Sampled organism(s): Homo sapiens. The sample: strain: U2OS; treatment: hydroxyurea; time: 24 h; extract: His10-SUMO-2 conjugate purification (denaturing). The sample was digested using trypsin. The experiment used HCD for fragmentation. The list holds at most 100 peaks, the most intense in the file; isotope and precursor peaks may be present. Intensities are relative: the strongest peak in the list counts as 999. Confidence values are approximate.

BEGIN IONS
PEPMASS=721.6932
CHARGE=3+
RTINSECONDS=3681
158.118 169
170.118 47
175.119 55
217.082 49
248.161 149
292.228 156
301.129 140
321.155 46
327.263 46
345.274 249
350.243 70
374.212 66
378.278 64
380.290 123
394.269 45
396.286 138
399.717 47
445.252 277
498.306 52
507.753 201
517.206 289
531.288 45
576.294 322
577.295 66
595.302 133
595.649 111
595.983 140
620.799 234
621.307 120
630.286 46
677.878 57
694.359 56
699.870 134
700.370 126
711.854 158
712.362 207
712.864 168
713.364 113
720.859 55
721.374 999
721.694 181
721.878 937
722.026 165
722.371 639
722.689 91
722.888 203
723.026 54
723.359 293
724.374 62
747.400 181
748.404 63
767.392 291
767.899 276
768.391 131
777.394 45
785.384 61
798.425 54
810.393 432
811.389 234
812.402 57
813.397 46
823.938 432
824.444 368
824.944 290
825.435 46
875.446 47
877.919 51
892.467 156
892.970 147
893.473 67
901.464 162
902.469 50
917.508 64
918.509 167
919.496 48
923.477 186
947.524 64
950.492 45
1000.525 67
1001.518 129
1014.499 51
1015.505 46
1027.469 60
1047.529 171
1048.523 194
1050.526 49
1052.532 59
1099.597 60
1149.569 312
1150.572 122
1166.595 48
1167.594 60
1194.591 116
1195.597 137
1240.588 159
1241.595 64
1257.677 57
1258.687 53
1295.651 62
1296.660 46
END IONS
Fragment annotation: y1 +R = 175.119 | y3 +AQ = 374.212 | y4 +A = 445.252 | y5 +M = 576.294 | y6 +F = 723.359 | y7 +S = 810.393 | y8 +L = 923.477 | y9 +E = 1052.532 | y10 +P = 1149.569 | y13(2+) +LRD = 767.392 | y14(2+) +I = 823.938 | y15(2+) +H = 892.467 | b2 +TD = 217.082 | b4 +YH = 517.206 | b5 +I = 630.286 | b8 +LRD = 1014.499 | b8(2+) = 507.753 | b10 +PE = 1240.588 | b10(2+) = 620.799 | b12-H2O(2+) = 711.854 | b13-H2O(2+) = 785.384 | precursor(3+) = 721.694 | internal YH = 301.129 | internal ILRD = 498.306 | y5 isotope = 577.295 | b10(2+) isotope = 621.307 | precursor(3+) isotope = 722.026 | y13(2+) isotope = 767.899 | y7 isotope = 811.389 | y14(2+) isotope = 824.444 | y14(2+) 2nd isotope = 824.944 | y15(2+) isotope = 892.970 | y15(2+) 2nd isotope = 893.473 | b8 isotope = 1015.505 | y10 isotope = 1150.572 | b10 isotope = 1241.595
Hits: {"TDYHILRDPELSFMAAQR": 0.99}
Modifications: none
Formula: C95H147N27O29S
Error: -0.0 ppm
Bond coverage: 13 of 17
Protein's organism: Homo sapiens
Neutral mass: 2162.058 Da
Stretches of unproven order: T1-D2, L6-D8, A16-Q17